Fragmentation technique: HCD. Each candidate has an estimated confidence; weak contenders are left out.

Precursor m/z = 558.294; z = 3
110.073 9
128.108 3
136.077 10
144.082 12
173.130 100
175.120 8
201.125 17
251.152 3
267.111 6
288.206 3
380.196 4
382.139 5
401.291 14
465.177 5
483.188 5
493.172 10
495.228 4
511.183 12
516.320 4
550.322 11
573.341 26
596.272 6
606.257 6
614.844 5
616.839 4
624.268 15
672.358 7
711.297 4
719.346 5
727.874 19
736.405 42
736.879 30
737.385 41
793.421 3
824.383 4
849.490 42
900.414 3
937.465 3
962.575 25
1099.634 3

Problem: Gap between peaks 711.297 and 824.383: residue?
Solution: The separation is 113.086, consistent with leucine or isoleucine (L/I) at residue mass 113.084.

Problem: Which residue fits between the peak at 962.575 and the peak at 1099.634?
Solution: The gap comes to 137.059. The residue that fits is histidine (H), residue mass 137.059.

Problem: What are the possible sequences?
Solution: SLEDEHLLYGDIIR [0.99]

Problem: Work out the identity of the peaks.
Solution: [(110.073, "imm H"), (136.077, "imm Y"), (173.130, "a(2)"), (175.120, "y(1)"), (201.125, "b(2)"), (251.152, "internal HL"), (267.111, "internal EH"), (288.206, "y(2)"), (380.196, "internal EHL"), (382.139, "internal DEH"), (401.291, "y(3)"), (495.228, "internal DEHL"), (511.183, "internal EDEH"), (516.320, "y(4)"), (550.322, "y(9) 2+"), (573.341, "y(5)"), (614.844, "y(10) 2+"), (672.358, "y(11) 2+"), (711.297, "b(6)"), (727.874, "y(12)-H2O 2+"), (736.405, "y(6)"), (736.879, "y(12) 2+"), (737.385, "y(12) 2+ isotope"), (793.421, "y(13) 2+"), (824.383, "b(7)"), (849.490, "y(7)"), (937.465, "b(8)"), (962.575, "y(8)"), (1099.634, "y(9)")]

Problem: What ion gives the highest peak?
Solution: The m/z 173.130 peak is a(2), meaning the first 2 residues (SL), charge 1+, minus CO.

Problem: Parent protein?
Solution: UDP-GalNAc:beta-1,3-N-acetylgalactosaminyltransferase 1 (B3GALNT1, O75752), residues 132 to 145.

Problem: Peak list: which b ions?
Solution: b2, b6, b7 and b8.

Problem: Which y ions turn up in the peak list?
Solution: y1, y2, y3, y4, y5, y6, y7, y8, y9, y10, y11, y12 and y13.